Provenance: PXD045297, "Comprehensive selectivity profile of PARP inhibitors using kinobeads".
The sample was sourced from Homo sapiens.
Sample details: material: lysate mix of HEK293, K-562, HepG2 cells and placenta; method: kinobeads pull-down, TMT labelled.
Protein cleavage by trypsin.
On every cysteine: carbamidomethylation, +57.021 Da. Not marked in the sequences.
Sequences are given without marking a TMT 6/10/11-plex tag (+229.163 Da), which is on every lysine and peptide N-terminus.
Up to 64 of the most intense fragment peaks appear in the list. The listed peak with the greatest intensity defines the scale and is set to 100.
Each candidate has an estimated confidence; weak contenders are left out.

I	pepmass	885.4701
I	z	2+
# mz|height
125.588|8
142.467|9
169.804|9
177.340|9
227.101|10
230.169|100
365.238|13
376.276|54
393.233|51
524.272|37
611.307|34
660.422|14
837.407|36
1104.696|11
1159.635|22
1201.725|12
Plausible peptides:
#1 YMSPELCQGVK, probability 99%
Calculated monoisotopic mass: 1768.9258 Da
Matched intensity: 87%
Bonds covered: 6 of 10
Protein: Serine/threonine-protein kinase Nek9 (NEK9, Q8TD19)
Protein positions: 217-227
Neutral mass: 1768.926 Da
Order not shown by the fragments: P4-E5, L6-C7, Q8-V10
Peaks accounted for: 227.101 int PE; 230.169 tag ion; 365.238 a1; 376.276 y1; 393.233 b1; 524.272 b2; 611.307 b3; 660.422 y4; 837.407 b5; 1159.635 y8